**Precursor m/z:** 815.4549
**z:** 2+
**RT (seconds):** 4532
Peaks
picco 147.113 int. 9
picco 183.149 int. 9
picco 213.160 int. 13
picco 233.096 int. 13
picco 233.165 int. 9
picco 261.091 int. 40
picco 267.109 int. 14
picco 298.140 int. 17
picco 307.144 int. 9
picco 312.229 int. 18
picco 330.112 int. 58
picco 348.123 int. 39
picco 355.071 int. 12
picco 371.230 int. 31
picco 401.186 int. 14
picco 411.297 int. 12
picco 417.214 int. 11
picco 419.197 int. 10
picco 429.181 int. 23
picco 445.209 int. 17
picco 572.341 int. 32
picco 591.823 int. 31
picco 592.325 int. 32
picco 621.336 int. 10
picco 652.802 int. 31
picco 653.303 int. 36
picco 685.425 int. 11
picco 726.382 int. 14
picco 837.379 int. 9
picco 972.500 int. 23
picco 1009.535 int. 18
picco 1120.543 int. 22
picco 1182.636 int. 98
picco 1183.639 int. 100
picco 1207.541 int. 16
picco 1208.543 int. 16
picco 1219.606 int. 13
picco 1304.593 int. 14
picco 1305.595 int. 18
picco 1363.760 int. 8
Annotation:
147.113 y1
213.160 b2
312.229 b3
411.297 b4
1120.543 y13
1219.606 y14
Best hit: VLVVVGN[+0.9840]GNGAAGFAVGK
Match confidence: 0.45
Not ruled out: VLVVVGNGN[+0.9840]GAAGFAVGK - 0.30
Precursor neutral mass: 1628.895 Da

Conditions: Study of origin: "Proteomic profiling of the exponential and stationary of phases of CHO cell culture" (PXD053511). Sample from Cricetulus griseus. Conditions of this sample: strain: CHO-K1GS (non-antibody producing); material: cell pellet; medium: CD FortiCHO with 4 mM L-glutamine; treatment: cycloheximide before harvest; dose: 100 µg/ml for 5 min; time: 96 h (exponential phase). The peptides come from proteins digested with trypsin. Recorded with HCD fragmentation (instrument: Orbitrap Eclipse).